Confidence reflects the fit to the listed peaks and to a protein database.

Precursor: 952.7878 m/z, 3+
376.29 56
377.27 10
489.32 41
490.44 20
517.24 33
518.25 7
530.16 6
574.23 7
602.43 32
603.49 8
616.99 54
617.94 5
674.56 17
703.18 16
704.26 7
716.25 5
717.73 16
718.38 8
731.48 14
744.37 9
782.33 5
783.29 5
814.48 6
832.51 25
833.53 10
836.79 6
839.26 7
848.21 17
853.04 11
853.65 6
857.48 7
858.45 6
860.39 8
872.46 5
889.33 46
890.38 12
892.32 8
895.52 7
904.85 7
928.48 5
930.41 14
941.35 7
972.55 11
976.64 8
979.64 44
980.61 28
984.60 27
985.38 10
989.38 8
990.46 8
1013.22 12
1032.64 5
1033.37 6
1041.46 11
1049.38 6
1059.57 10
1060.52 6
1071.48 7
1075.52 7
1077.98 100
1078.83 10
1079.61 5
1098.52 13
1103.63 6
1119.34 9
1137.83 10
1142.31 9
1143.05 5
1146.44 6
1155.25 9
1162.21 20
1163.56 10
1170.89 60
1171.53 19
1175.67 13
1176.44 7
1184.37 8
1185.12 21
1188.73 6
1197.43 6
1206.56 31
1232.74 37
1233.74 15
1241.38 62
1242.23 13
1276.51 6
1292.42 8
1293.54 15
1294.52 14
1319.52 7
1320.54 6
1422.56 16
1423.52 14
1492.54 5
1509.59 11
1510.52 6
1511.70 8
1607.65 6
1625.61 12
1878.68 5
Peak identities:
  376.29 y1 +K[+229.1629]
  489.32 y2 +I
  602.43 y3 +L
  731.48 y4 +E
  832.51 y5 +T
  979.64 y6 +F
  1232.74 y9 +PGV
  616.99 y9^2
  674.56 y10^2 +D
  717.73 y11^2 +S
  782.33 y12^2 +E
  848.21 y13^2 +M
  984.60 y15^2 +C[+57.0215]L
  1077.98 y16^2 +W
  1142.31 y17^2 +E
  1170.89 y18^2 +G
  1206.56 y19^2 +A
  517.24 b5
  574.23 b6 +G
  703.18 b7 +E
  889.33 b8 +W
  1049.38 b9 +C[+57.0215]
  1293.54 b11 +LM
  1422.56 b12 +E
  1509.59 b13 +S
  1013.22 b18^2
  1184.37 b21^2 +TEL
  1241.38 b22^2 +I
  814.48 y5-H2O
  895.52 y14-H2O^2
  1276.51 b11-NH3
  1492.54 b13-NH3
  1607.65 b14-NH3
  930.41 b17-H2O^2
  1175.67 b21-H2O^2
  377.27 y1 13C
  518.25 b5 13C
  603.49 y3 13C
  704.26 b7 13C
  833.53 y5 13C
  890.38 b8 13C
  980.61 y6 13C
  1233.74 y9 13C
  1294.52 b11 13C
  1423.52 b12 13C
  1510.52 b13 13C
Possible peptides: {"[+42.0106]-MTGNAGEWC[+57.0215]LMESDPGVFTELIK[+229.1629]": "very high"}
Calculated mass: 2855.3383 Da
Error: +1.2 ppm
Share of listed intensity explained: 69%
Cleavages seen: 17 of 22
From protein: Ubiquitin carboxyl-terminal hydrolase isozyme L5 (UCHL5, Q9Y5K5)
Residues: 1-23
Observed mass: 2855.342 Da
Order not shown by the fragments: M1-N4, P15-V17

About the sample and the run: Sample origin: Homo sapiens. Recorded for this sample: fraction: 2. Cleaved with trypsin. Fragmentation: CID; instrument: Orbitrap Fusion Lumos. Fragments were measured at unit resolution, so match them within 0.5 m/z.